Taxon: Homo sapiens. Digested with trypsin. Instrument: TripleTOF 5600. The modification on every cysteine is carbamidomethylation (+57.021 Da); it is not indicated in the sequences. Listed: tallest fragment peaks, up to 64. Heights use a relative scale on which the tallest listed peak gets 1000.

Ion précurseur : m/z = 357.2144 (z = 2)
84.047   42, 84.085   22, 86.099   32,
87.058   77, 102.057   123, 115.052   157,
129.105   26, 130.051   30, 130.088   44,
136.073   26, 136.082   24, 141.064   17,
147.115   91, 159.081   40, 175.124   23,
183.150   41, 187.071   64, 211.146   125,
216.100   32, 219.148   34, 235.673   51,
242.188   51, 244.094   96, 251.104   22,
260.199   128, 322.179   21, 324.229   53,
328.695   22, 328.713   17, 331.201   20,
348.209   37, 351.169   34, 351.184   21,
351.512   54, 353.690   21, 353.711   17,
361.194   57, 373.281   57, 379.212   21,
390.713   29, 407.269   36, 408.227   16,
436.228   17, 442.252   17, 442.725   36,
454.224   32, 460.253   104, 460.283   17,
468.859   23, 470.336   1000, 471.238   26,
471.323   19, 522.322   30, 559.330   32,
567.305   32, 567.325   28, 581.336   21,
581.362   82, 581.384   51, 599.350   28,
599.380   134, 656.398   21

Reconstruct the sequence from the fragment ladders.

With m/z 357.2144 and charge 2+, the precursor has a neutral mass of 712.414 Da.

Start at 19.018 (water plus a proton) and follow the y series from the C-terminus:
y1 147.115: +128.097 = K
y2 260.199: +113.084 = L/I
y3 373.281: +113.082 = L/I
y4 470.336: +97.055 = P
y5 599.380: +129.044 = E
y6 656.398: +57.018 = G
From the last y ion to the whole peptide (MH+): 57.02 = G

b fragments, read from the N-terminus, starting with one proton (1.007):
b 115.052: +114.045 = maybe N, or G + G
b 244.094: +129.042 = E
b 454.224: +210.130 = possibly L/I + P (order not shown)
b 567.305: +113.081 = L/I
From the last b ion to the whole peptide (MH+ - H2O): 128.11 = K

The matching peptide is GGEPLLK; 712.412 Da is its calculated mass. Note that the steps do not separate L from I.

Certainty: near certain, 99%
Marked peaks: y1 = 147.12, y2 = 260.20, y3 = 373.28, y4 = 470.34, y4++ = 235.67, y5 = 599.38, y6 = 656.40, b2 = 115.05, b3 = 244.09, b5 = 454.22, b6 = 567.31, y1-NH3 = 130.09, y2-H2O = 242.19, y5-H2O = 581.36, b5-H2O = 436.23, a3 = 216.10, precursor-H2O++ = 348.21, internal PL-CO = 183.15, internal GE = 187.07, internal PL = 211.15, internal PLL = 324.23, immonium L/I = 86.10, immonium E = 102.06